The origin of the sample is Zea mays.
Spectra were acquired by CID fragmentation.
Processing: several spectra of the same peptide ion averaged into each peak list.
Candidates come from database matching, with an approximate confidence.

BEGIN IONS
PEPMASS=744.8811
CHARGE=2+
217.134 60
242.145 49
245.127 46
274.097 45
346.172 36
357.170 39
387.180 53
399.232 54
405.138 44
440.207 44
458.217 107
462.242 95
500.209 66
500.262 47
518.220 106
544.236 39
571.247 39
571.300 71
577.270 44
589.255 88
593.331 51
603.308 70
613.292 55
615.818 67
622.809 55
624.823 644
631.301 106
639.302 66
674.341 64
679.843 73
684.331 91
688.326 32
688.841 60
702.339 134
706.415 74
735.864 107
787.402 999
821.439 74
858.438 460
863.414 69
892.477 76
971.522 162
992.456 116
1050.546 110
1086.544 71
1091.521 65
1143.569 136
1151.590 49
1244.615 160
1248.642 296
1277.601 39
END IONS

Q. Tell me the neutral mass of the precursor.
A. Using (m/z − 1.00728) × 2, the mass is 1487.748 Da.

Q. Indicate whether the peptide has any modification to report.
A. No reportable modification.

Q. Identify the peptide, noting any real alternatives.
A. LMTGDLAPLDGMVR 99%

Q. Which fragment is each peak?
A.
- a2, 217.134
- b2, 245.127
- internal TGD, 274.097
- b3, 346.172
- internal GDLA, 357.170
- internal TGDL, 387.180
- internal MTGD, 405.138
- y4, 462.242
- b5-18, 500.209
- b5, 518.220
- y5, 577.270
- a6, 603.308
- b6-18, 613.292
- y12(2+), 622.809
- b6, 631.301
- a7, 674.341
- b7-18, 684.331
- y13(2+), 688.326
- b7, 702.339
- precursor-18(2+), 735.864
- y7, 787.402
- y8, 858.438
- y9, 971.522
- y10, 1086.544
- y11, 1143.569
- y12, 1244.615

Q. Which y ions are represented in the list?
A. y4, y5, y7, y8, y9, y10, y11, y12 and y13.

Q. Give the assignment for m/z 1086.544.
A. Assignment for m/z 1086.544: y10, i.e. the last 10 residues (DLAPLDGMVR), charge 1+.

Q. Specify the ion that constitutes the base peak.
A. The ion y7 gives the peak at m/z 787.402; it corresponds to the last 7 residues (PLDGMVR), charge 1+.